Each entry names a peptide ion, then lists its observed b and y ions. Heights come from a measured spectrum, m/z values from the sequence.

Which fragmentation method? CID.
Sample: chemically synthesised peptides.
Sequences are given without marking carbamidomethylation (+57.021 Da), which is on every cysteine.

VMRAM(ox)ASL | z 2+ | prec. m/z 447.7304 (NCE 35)
BEGIN PEAKS
#1 132.102[6] y1
#2 219.134[25] y2
#3 231.116[4] b2
#4 290.171[9] y3
#5 303.149[2] b5++
#6 332.676[5] y6++
#7 338.667[7] b6++
#8 382.183[100] b7++
#9 387.217[7] b3
#10 398.196[4] y7++
#11 437.206[2] y4
#12 458.254[3] b4
#13 508.244[4] y5
#14 605.290[25] b5
#15 664.345[24] y6
#16 676.327[41] b6
#17 763.359[41] b7
#18 795.385[4] y7
END PEAKS

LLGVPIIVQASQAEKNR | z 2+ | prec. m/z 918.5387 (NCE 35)
BEGIN PEAKS
#1 284.197[2] b3
#2 289.162[3] y2
#3 383.265[2] b4
#4 417.257[4] y3
#5 480.318[1] b5
#6 516.265[20] y9++
#7 546.299[3] y4
#8 565.799[3] y10++
#9 593.402[3] b6
#10 617.337[5] y5
#11 622.341[5] y11++
#12 678.883[2] y12++
#13 706.486[5] b7
#14 727.410[100] y13++
#15 745.395[3] y6
#16 776.944[3] y14++
#17 805.555[18] b8
#18 832.427[10] y7
#19 861.997[3] y16++
#20 903.464[11] y8
#21 1004.650[2] b10
#22 1031.523[15] y9
#23 1130.591[18] y10
#24 1219.741[2] b12
#25 1243.675[10] y11
#26 1290.778[1] b13
#27 1356.759[2] y12
#28 1419.821[2] b14
#29 1453.812[55] y13
#30 1547.916[2] b15
#31 1609.902[1] y15
END PEAKS

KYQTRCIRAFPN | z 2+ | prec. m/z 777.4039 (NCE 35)
BEGIN PEAKS
#1 230.114[5] y2
#2 292.166[3] b2
#3 359.206[26] y6++
#4 377.182[5] y3
#5 517.272[10] y8++
#6 521.272[5] b4
#7 553.798[41] b8++
#8 567.795[10] y9++
#9 589.317[23] b9++
#10 604.320[8] y5
#11 631.825[15] y10++
#12 662.851[56] b10++
#13 677.373[18] b5
#14 711.377[74] b11++
#15 713.356[100] y11++
#16 717.404[21] y6
#17 837.404[5] b6
#18 877.435[13] y7
#19 950.488[5] b7
#20 1033.536[3] y8
#21 1106.589[5] b8
#22 1177.626[18] b9
#23 1324.694[13] b10
END PEAKS

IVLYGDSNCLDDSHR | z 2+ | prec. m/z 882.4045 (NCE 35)
BEGIN PEAKS
#1 312.178[3] y2
#2 326.244[7] b3
#3 399.210[16] y3
#4 489.307[4] b4
#5 514.237[24] y4
#6 546.329[2] b5
#7 552.230[4] y9++
#8 609.744[3] y10++
#9 629.264[28] y5
#10 638.255[15] y11++
#11 661.356[9] b6
#12 719.786[81] y12++
#13 742.348[15] y6
#14 748.388[4] b7
#15 776.328[100] y13++
#16 825.862[15] y14++
#17 862.430[4] b8
#18 902.378[18] y7
#19 1016.421[21] y8
#20 1022.461[4] b9
#21 1103.453[56] y9
#22 1135.545[5] b10
#23 1218.480[22] y10
#24 1250.572[12] b11
#25 1275.502[80] y11
#26 1365.599[11] b12
#27 1438.565[30] y12
#28 1452.631[3] b13
#29 1551.649[16] y13
#30 1589.690[7] b14
END PEAKS

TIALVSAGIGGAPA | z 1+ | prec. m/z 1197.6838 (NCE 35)
BEGIN PEAKS
#1 613.330[1] y8
#2 700.362[3] y9
#3 713.419[3] b8
#4 799.431[1] y10
#5 826.503[11] b9
#6 883.525[5] b10
#7 912.515[5] y11
#8 940.546[11] b11
#9 983.552[8] y12
#10 1011.583[100] b12
END PEAKS

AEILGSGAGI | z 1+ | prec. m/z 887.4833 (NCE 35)
BEGIN PEAKS
#1 314.171[4] b3
#2 404.214[9] y5
#3 427.255[2] b4
#4 461.235[41] y6
#5 484.277[6] b5
#6 571.309[15] b6
#7 574.320[40] y7
#8 628.330[18] b7
#9 687.404[27] y8
#10 699.367[100] b8
#11 756.389[51] b9
END PEAKS

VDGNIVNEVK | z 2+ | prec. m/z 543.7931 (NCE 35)
BEGIN PEAKS
#1 215.103[23] b2
#2 246.181[12] y2
#3 272.124[3] b3
#4 351.213[3] y6++
#5 375.224[5] y3
#6 386.167[8] b4
#7 408.235[2] y7++
#8 489.267[52] y4
#9 494.259[12] y9++
#10 499.251[37] b5
#11 588.335[100] y5
#12 598.320[9] b6
#13 701.419[32] y6
#14 712.362[5] b7
#15 815.462[6] y7
#16 841.405[8] b8
#17 872.484[54] y8
#18 940.473[12] b9
#19 987.511[15] y9
END PEAKS

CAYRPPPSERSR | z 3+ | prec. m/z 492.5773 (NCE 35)
BEGIN PEAKS
#1 175.119[6] y1
#2 209.630[21] y3++
#3 232.075[13] b2
#4 262.151[7] y2
#5 274.151[5] y4++
#6 276.123[17] b4++
#7 324.650[35] b5++
#8 366.193[6] y6++
#9 373.176[12] b6++
#10 395.138[14] b3
#11 414.720[29] y7++
#12 418.252[5] y3
#13 421.703[3] b7++
#14 463.246[100] y8++
#15 465.219[14] b8++
#16 529.740[3] b9++
#17 541.297[7] y9++
#18 547.295[6] y4
#19 551.240[35] b4
#20 607.790[13] b10++
#21 622.828[40] y10++
#22 634.327[8] y5
#23 648.292[6] b5
#24 651.306[16] b11++
#25 658.347[15] y11++
#26 731.379[12] y6
#27 828.432[2] y7
#28 925.485[3] y8
#29 929.430[1] b8
#30 1058.472[8] b9
END PEAKS

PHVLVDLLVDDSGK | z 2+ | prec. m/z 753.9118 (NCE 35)
BEGIN PEAKS
#1 235.119[64] b2
#2 291.166[12] y3
#3 334.187[24] b3
#4 387.729[1] b7++
#5 406.193[14] y4
#6 447.271[23] b4
#7 521.220[21] y5
#8 546.340[38] b5
#9 587.322[1] y11++
#10 608.832[1] b11++
#11 620.289[31] y6
#12 652.348[2] b12++
#13 661.367[25] b6
#14 680.859[2] b13++
#15 705.385[50] y13++
#16 733.373[21] y7
#17 774.451[15] b7
#18 846.457[36] y8
#19 887.535[28] b8
#20 961.484[71] y9
#21 986.603[24] b9
#22 1060.552[64] y10
#23 1101.630[19] b10
#24 1173.636[100] y11
#25 1216.657[11] b11
#26 1272.705[89] y12
#27 1303.689[3] b12
#28 1360.711[3] b13
END PEAKS

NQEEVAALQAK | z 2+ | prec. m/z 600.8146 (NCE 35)
BEGIN PEAKS
#1 218.150[14] y2
#2 243.109[29] b2
#3 346.208[32] y3
#4 372.151[20] b3
#5 459.293[32] y4
#6 501.194[29] b4
#7 530.330[42] y5
#8 543.793[10] y10++
#9 671.299[21] b6
#10 700.435[37] y7
#11 742.337[18] b7
#12 829.478[47] y8
#13 855.421[27] b8
#14 958.520[100] y9
#15 983.479[12] b9
#16 1054.516[13] b10
END PEAKS

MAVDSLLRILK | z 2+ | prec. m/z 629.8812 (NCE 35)
BEGIN PEAKS
#1 203.085[20] b2
#2 260.197[13] y2
#3 302.153[17] b3
#4 373.281[12] y3
#5 378.279[2] y6++
#6 417.180[27] b4
#7 421.795[23] y7++
#8 443.744[33] b8++
#9 479.308[14] y8++
#10 500.286[18] b9++
#11 504.212[3] b5
#12 528.842[42] y9++
#13 529.382[80] y4
#14 556.828[2] b10++
#15 564.361[24] y10++
#16 617.296[4] b6
#17 642.466[44] y5
#18 730.380[3] b7
#19 755.550[29] y6
#20 842.582[100] y7
#21 886.482[41] b8
#22 957.609[69] y8
#23 999.566[62] b9
#24 1056.678[29] y9
#25 1112.650[80] b10
#26 1127.715[8] y10
END PEAKS